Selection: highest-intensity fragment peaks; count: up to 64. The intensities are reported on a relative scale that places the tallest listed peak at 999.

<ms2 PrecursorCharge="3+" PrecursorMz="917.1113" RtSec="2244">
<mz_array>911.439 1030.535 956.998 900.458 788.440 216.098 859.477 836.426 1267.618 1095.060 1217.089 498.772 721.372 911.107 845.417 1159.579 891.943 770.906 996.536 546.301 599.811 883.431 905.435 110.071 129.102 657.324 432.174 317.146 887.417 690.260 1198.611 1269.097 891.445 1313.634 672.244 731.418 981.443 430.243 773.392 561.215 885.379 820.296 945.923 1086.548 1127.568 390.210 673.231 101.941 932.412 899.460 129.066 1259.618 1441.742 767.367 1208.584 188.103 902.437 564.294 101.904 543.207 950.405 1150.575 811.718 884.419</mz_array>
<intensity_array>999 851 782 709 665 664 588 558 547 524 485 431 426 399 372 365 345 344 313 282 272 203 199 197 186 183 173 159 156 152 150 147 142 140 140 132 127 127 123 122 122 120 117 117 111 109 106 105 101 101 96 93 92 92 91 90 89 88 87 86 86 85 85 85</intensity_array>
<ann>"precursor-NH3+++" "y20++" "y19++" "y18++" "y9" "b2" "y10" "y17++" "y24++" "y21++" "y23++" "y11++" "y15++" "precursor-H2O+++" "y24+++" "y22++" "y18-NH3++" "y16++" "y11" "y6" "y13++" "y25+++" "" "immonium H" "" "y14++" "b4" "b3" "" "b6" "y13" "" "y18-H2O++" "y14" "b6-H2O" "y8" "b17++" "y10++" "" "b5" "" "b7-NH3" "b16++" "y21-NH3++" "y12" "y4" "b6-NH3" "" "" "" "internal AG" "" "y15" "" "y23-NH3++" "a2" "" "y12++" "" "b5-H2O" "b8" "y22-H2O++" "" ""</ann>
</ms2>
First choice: TNTDEEFLQMVKDAMHAGGKGVASGR
Probability: 0.99
Could also be: none
Molecular formula: C114H185N35O40S2
Theoretical neutral mass: 2748.2959 Da
Precursor error: +5.9 ppm
Cleavages seen: 20 of 25
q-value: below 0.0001
Taxon: Methanococcus maripaludis
Residues the ladder does not order: G19-K20, G21-V22, A23-R26

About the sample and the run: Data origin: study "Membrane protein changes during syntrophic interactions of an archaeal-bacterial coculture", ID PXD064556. Species listed for the study: Nitratidesulfovibrio vulgaris str. Hildenborough and Methanococcus maripaludis S2. Sample details: treatment: monoculture; material: whole cells; medium: CCMA medium, anaerobic, 37 °C; time: stationary phase. Protease used: trypsin. Data were collected with HCD fragmentation on Orbitrap Exploris 480.